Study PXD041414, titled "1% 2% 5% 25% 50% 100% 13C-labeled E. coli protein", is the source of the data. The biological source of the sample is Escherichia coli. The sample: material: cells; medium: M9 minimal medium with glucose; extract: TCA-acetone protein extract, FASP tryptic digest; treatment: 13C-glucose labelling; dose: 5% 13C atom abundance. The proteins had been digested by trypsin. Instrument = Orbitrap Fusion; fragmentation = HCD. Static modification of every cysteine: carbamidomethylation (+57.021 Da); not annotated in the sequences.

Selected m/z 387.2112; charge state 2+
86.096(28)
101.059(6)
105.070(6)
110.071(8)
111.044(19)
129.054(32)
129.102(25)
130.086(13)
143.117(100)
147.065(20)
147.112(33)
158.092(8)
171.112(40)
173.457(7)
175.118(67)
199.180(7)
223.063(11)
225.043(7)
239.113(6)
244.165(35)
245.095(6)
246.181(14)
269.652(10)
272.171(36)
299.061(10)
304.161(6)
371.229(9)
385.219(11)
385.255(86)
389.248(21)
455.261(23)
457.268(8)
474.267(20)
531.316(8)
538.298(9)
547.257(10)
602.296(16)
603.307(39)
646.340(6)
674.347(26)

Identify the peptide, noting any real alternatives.
VAEAVER
Match probability: 99%
Competing matches: -

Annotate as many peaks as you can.
175.12 = y1, 304.16 = y2, 474.27 = y4, 603.31 = y5, 674.35 = y6, 171.11 = b2, 158.09 = y1-NH3, 385.22 = y3-H2O, 143.12 = a2

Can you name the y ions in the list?
y1, y2, y4, y5 and y6.

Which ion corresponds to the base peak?
m/z 143.117 is due to a2, that is, the first 2 residues (VA), charge 1+, minus CO.

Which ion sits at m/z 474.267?
Peak at m/z 474.267, assigned y4: the last 4 residues (AVER), charge 1+.